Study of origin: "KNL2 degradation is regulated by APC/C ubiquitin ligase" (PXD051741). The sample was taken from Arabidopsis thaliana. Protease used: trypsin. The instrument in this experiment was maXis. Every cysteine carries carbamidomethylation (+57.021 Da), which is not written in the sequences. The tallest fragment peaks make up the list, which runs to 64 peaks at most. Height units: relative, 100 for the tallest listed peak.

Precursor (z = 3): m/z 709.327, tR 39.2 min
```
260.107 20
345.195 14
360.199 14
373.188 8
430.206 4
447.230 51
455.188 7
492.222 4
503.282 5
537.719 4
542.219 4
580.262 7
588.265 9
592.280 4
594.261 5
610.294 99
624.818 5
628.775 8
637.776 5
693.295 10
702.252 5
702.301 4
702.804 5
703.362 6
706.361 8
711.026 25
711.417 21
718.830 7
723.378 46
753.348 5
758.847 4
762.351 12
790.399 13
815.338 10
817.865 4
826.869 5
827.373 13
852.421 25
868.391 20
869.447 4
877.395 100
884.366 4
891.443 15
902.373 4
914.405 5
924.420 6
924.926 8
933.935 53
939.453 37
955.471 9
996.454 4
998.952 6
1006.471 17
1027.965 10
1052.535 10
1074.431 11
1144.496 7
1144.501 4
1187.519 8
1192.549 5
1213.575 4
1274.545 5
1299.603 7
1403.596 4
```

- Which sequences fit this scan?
  #1 AGMITESHSCLSELYSGQR 99%

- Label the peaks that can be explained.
  360.199 -> y3, 447.230 -> y4, 610.294 -> y5, 723.378 -> y6, 852.421 -> y7, 939.453 -> y8, 1052.535 -> y9, 1299.603 -> y11, 718.830 -> y12++, 762.351 -> y13++, 826.869 -> y14++, 877.395 -> y15++, 933.935 -> y16++, 1027.965 -> y18++, 260.107 -> b3, 373.188 -> b4, 827.373 -> b8, 914.405 -> b9, 1074.431 -> b10, 537.719 -> b10++, 1187.519 -> b11, 594.261 -> b11++, 1274.545 -> b12, 637.776 -> b12++, 1403.596 -> b13, 702.301 -> b13++, 758.847 -> b14++, 430.206 -> y4-NH3, 592.280 -> y5-H2O, 706.361 -> y6-NH3, 753.348 -> y13-H2O++, 817.865 -> y14-H2O++, 868.391 -> y15-H2O++, 924.926 -> y16-H2O++, 628.775 -> b12-H2O++, 693.295 -> b13-H2O++, 345.195 -> a4, 455.188 -> int(TESH), 702.804 -> b13++ isotope

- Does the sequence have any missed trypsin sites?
  No site was missed.